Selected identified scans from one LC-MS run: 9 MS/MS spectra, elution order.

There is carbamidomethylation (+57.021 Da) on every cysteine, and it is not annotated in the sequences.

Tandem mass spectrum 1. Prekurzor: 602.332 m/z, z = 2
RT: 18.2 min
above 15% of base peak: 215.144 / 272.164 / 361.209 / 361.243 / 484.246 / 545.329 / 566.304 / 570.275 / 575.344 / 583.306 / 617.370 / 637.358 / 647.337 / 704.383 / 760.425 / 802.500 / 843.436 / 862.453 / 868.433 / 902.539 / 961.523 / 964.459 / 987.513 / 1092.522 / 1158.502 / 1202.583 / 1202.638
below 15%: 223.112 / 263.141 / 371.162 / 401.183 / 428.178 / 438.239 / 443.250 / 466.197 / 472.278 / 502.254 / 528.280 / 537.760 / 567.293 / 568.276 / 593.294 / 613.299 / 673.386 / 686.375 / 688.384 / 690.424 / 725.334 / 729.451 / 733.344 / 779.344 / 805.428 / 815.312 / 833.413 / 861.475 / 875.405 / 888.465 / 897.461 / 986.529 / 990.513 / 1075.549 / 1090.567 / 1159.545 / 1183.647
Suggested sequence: LEVGTETIVDK (high)
Elemental formula: C52H90N12O20
Matched intensity: 24%
Ions assigned: [(862.453, "y8"), (961.523, "y9"), (575.344, "y5"), (704.383, "y6"), (361.209, "y3"), (686.375, "y6-H2O"), (805.428, "y7"), (1090.567, "y10"), (443.250, "int(ETIV)")]

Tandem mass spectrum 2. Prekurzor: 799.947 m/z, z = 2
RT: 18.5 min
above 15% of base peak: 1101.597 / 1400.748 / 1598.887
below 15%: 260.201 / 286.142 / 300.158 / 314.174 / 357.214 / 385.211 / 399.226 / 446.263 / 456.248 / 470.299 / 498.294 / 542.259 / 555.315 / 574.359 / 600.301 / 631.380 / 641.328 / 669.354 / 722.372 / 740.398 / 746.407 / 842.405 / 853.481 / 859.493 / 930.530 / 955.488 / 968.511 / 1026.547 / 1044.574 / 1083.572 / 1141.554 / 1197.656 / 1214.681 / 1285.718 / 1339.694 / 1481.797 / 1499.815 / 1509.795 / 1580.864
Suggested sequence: VVDALGNAIDGKGEIK (high)
Elemental formula: C69H119N19O24
Matched intensity: 91%
Ions assigned: [(1598.887, "precursor"), (1101.597, "y11"), (1400.748, "y14"), (385.211, "b4"), (1214.681, "y12"), (314.174, "b3"), (746.407, "y7"), (859.493, "y8"), (1285.718, "y13"), (631.380, "y6"), (930.530, "y9"), (1044.574, "y10"), (1499.815, "y15"), (399.226, "int(VDAL)"), (740.398, "b8"), (446.263, "y4"), (498.294, "b5"), (470.299, "a5"), (669.354, "b7"), (1481.797, "y15-H2O"), (357.214, "a4"), (286.142, "int(VDA)"), (260.201, "y2"), (555.315, "b6"), (853.481, "b9"), (300.158, "int(DAL)"), (1339.694, "b14"), (574.359, "y5"), (1197.656, "y12-NH3"), (968.511, "b10")]

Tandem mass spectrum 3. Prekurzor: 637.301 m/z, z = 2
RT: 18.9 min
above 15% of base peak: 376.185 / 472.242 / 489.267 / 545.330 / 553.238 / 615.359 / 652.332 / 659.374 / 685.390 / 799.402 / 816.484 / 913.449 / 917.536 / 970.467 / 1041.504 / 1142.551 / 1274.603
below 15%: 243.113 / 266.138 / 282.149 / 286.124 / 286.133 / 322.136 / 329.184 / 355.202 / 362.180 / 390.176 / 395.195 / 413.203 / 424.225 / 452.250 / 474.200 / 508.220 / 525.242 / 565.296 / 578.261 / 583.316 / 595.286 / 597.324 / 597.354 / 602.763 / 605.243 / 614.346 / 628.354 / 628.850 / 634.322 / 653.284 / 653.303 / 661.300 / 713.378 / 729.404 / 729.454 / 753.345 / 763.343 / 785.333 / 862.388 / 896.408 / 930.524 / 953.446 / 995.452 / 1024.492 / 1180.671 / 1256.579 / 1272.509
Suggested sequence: MTAGNFYLNDK (high)
Elemental formula: C56H84N14O18S
Matched intensity: 50%
Ions assigned: [(1041.504, "y9"), (652.332, "y5"), (970.467, "y8"), (489.267, "y4"), (376.185, "y3"), (799.402, "y6"), (1142.551, "y10"), (913.449, "y7"), (472.242, "y4-NH3"), (390.176, "int(AGNF)"), (785.333, "b7"), (605.243, "b6-NH3"), (953.446, "y8-NH3"), (424.225, "int(FYL)"), (286.124, "b3-H2O"), (634.322, "y5-H2O")]

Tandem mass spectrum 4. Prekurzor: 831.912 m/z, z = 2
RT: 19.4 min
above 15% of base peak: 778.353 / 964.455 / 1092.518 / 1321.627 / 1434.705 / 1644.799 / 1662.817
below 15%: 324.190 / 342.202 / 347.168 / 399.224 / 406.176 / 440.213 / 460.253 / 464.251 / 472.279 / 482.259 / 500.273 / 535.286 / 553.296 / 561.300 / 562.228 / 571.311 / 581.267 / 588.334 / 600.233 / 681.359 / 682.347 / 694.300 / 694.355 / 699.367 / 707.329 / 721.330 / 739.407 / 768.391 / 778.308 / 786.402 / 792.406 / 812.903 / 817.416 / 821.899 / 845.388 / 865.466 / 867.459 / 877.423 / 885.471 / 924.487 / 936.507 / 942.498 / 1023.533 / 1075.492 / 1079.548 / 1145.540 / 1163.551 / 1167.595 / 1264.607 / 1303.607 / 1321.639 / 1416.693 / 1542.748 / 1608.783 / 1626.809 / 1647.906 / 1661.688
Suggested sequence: EVLGTAQSVGCTIDGR (high)
Elemental formula: C67H115N21O26S
Matched intensity: 74%
Ions assigned: [(1662.817, "precursor"), (778.353, "y7"), (1434.705, "y14"), (964.455, "y9"), (1321.627, "y13"), (1092.518, "y10"), (877.423, "y8"), (699.367, "b7"), (867.459, "b9-H2O"), (553.296, "b6-H2O"), (561.300, "y5"), (571.311, "b6"), (885.471, "b9"), (1163.551, "y11"), (500.273, "b5"), (786.402, "b8"), (482.259, "b5-H2O"), (1416.693, "y14-H2O"), (721.330, "y6"), (768.391, "b8-H2O"), (1264.607, "y12"), (347.168, "y3"), (472.279, "a5"), (681.359, "b7-H2O"), (682.347, "b7-NH3"), (1075.492, "y10-NH3"), (399.224, "b4"), (1303.607, "y13-H2O"), (342.202, "b3"), (942.498, "b10"), (460.253, "y4"), (324.190, "b3-H2O"), (924.487, "b10-H2O"), (1145.540, "y11-H2O")]

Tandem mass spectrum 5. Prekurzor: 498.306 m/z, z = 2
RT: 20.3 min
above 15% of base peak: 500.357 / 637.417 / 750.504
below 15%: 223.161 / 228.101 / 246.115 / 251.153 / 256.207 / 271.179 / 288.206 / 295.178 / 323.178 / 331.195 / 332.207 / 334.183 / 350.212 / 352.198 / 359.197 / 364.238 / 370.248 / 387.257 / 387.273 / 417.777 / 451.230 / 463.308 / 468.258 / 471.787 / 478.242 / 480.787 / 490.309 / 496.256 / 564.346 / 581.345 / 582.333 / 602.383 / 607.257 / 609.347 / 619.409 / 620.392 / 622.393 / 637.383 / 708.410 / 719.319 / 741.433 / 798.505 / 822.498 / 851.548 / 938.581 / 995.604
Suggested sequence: GSTIHLVLR (high)
Elemental formula: C44H78N14O12
Matched intensity: 87%
Ions assigned: [(637.417, "y5"), (500.357, "y4"), (750.504, "y6"), (995.604, "precursor"), (387.273, "y3"), (851.548, "y7"), (609.347, "b6"), (938.581, "y8"), (620.392, "y5-NH3"), (496.256, "b5"), (288.206, "y2"), (463.308, "int(IHLV)"), (359.197, "b4"), (228.101, "b3-H2O"), (251.153, "int(IH)"), (364.238, "int(IHL)"), (370.248, "y3-NH3"), (708.410, "b7"), (352.198, "int(TIH)"), (468.258, "a5"), (581.345, "a6"), (478.242, "b5-H2O"), (271.179, "y2-NH3")]

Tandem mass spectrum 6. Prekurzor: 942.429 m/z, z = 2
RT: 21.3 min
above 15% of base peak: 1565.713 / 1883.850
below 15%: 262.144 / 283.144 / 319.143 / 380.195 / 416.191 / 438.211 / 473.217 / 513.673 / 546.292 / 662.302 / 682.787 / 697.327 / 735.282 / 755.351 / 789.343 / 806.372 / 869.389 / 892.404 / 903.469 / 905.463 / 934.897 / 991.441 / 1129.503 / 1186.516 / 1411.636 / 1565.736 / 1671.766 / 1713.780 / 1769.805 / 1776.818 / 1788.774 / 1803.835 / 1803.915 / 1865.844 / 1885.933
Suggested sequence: NGFPGPQGPYYCGVGADK (high)
Elemental formula: C84H118N22O26S
Matched intensity: 81%
Ions assigned: [(1565.713, "y15"), (1883.850, "precursor"), (319.143, "b3"), (1411.636, "y13"), (473.217, "b5"), (697.327, "y13-H2O²⁺"), (755.351, "b8"), (1129.503, "y10"), (869.389, "y8"), (1186.516, "y11"), (1769.805, "y17"), (546.292, "y6"), (262.144, "y2"), (283.144, "int(GPQ)"), (380.195, "int(PGPQ)"), (416.191, "b4")]

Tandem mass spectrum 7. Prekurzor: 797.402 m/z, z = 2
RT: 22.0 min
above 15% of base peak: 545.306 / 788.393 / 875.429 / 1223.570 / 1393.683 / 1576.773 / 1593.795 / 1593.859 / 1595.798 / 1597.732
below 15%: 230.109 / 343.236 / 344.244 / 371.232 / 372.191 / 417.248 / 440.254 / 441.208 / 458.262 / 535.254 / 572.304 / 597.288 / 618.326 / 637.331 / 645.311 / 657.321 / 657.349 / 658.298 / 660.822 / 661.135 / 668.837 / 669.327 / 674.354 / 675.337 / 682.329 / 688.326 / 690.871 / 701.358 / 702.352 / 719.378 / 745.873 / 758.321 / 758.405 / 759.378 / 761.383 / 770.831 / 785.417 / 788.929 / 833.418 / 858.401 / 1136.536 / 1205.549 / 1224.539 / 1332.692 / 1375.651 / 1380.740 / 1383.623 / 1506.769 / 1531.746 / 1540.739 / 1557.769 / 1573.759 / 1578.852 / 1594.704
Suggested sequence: SIGLSNFNSEQIER (high)
Elemental formula: C67H108N20O25
Matched intensity: 55%
Ions assigned: [(1593.795, "precursor"), (875.429, "y7"), (1393.683, "y12"), (1223.570, "y10"), (545.306, "y4"), (788.393, "precursor-H2O²⁺"), (761.383, "y6"), (1375.651, "y12-H2O"), (1136.536, "y9"), (701.358, "b7-H2O"), (719.378, "b7"), (371.232, "b4"), (688.326, "y12-H2O²⁺"), (417.248, "y3"), (702.352, "b7-NH3"), (1506.769, "y13"), (458.262, "b5"), (674.354, "y5"), (858.401, "y7-NH3"), (833.418, "b8"), (657.321, "y5-NH3"), (440.254, "b5-H2O"), (668.837, "y11²⁺"), (572.304, "b6"), (1205.549, "y10-H2O"), (343.236, "a4"), (372.191, "int(GLSN)")]

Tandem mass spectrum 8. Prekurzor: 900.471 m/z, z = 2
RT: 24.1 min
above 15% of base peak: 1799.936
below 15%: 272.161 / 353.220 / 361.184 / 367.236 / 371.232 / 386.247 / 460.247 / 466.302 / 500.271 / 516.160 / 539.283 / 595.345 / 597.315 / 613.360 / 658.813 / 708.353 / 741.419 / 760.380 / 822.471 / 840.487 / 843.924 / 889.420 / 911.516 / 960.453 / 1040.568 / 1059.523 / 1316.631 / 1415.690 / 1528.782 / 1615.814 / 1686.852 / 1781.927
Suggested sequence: LASIVEQVAEYHVEGR (high)
Elemental formula: C79H126N22O26
Matched intensity: 93%
Ions assigned: [(1799.936, "precursor"), (960.453, "y8"), (1615.814, "y14"), (597.315, "y5"), (889.420, "y7"), (1686.852, "y15"), (760.380, "y6"), (1316.631, "y11"), (613.360, "b6"), (741.419, "b7"), (840.487, "b8"), (361.184, "y3"), (1415.690, "y12"), (367.236, "b4-H2O"), (1528.782, "y13"), (595.345, "b6-H2O"), (822.471, "b8-H2O"), (708.353, "y12²⁺"), (911.516, "b9"), (371.232, "int(ASIV)"), (843.924, "y15²⁺"), (1059.523, "y9"), (272.161, "b3"), (460.247, "y4"), (466.302, "b5-H2O"), (658.813, "y11²⁺"), (1040.568, "b10")]

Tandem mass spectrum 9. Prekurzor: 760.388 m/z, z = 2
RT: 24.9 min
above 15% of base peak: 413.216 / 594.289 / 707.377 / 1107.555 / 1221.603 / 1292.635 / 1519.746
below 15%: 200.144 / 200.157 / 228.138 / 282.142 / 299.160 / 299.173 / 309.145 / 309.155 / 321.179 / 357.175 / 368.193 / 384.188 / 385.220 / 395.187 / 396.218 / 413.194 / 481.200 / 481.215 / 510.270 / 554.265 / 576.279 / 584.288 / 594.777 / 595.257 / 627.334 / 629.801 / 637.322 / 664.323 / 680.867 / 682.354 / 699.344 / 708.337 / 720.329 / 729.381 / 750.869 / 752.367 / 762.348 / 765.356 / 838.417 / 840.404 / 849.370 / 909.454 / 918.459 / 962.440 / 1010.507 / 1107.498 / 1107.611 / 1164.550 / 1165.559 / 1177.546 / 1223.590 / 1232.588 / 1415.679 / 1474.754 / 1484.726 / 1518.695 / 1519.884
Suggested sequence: NIANPTAMLLCSSK (high)
Elemental formula: C63H110N18O21S2
Matched intensity: 61%
Ions assigned: [(1107.555, "y10"), (1292.635, "y12"), (413.216, "b4"), (594.289, "y5"), (1221.603, "y11"), (707.377, "y6"), (838.417, "y7"), (299.173, "b3"), (909.454, "y8"), (228.138, "b2"), (682.354, "b7"), (481.200, "y4"), (385.220, "a4"), (576.279, "y5-H2O"), (384.188, "int(ANPT)"), (321.179, "y3"), (1010.507, "y9"), (510.270, "b5"), (282.142, "b3-NH3")]

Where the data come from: The protease used was trypsin. MS/MS acquired on timsTOF Pro.